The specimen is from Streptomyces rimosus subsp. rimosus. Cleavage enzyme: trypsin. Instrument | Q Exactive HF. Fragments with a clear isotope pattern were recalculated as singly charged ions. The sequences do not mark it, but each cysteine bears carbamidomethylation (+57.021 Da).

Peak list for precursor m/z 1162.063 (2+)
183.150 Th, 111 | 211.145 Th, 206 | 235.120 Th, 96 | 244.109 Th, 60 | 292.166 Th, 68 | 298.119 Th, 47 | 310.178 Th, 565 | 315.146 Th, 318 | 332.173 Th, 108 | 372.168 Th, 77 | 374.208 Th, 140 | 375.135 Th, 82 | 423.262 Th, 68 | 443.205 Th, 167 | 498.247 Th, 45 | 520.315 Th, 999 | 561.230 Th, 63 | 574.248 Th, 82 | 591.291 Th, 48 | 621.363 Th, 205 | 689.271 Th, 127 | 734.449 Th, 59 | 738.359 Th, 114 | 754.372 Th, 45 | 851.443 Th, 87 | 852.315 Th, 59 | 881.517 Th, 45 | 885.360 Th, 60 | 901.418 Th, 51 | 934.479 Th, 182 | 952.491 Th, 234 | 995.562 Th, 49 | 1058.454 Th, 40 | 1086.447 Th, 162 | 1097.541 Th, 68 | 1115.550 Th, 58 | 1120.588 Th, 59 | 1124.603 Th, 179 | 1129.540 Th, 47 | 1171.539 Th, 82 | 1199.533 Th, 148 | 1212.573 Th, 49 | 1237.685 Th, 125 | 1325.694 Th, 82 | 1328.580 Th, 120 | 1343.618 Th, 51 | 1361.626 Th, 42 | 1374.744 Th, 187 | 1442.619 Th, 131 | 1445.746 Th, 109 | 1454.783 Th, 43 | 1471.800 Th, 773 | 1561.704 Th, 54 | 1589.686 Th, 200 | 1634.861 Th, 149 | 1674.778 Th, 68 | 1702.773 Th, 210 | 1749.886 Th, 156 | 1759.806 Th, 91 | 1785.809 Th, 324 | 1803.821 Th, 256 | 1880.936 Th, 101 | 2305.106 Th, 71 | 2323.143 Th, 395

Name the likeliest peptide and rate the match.
AGWQMDYPHIENFLTPLYK
Match probability: 0.99

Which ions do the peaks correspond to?
- 520.315: y4
- 1471.800: y12
- 310.178: y2
- 2323.143: precursor
- 1785.809: b15-H2O
- 315.146: b3
- 1803.821: b15
- 1702.773: b14
- 211.145: internal-PL
- 621.363: y5
- 1589.686: b13
- 1374.744: y11
- 1124.603: y9
- 443.205: b4
- 1086.447: b9
- 1749.886: y14
- 1634.861: y13
- 1199.533: b10
- 374.208: internal-PLY
- 1442.619: b12
- 689.271: b6
- 1237.685: y10
- 1328.580: b11
- 738.359: internal-PHIENF
- 183.150: internal-PL-CO
- 1880.936: y15
- 235.120: internal-PH
- 1171.539: a10
- 375.135: internal-QMD
- 574.248: b5
- 372.168: internal-GWQ
- 1674.778: a14
- 292.166: y2-H2O
- 423.262: y3
- 244.109: internal-GW
- 734.449: y6
- 1561.704: a13
- 995.562: y8
- 591.291: internal-PHIEN
- 881.517: y7
- 1454.783: y12-NH3
- 1058.454: a9

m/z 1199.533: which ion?
The ion b10 gives the peak at m/z 1199.533; it corresponds to the first 10 residues (AGWQMDYPHI), charge 1+.

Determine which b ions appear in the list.
b3, b4, b5, b6, b9, b10, b11, b12, b13, b14 and b15.

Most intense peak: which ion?
Peak at m/z 520.315, assigned y4: the last 4 residues (PLYK), charge 1+.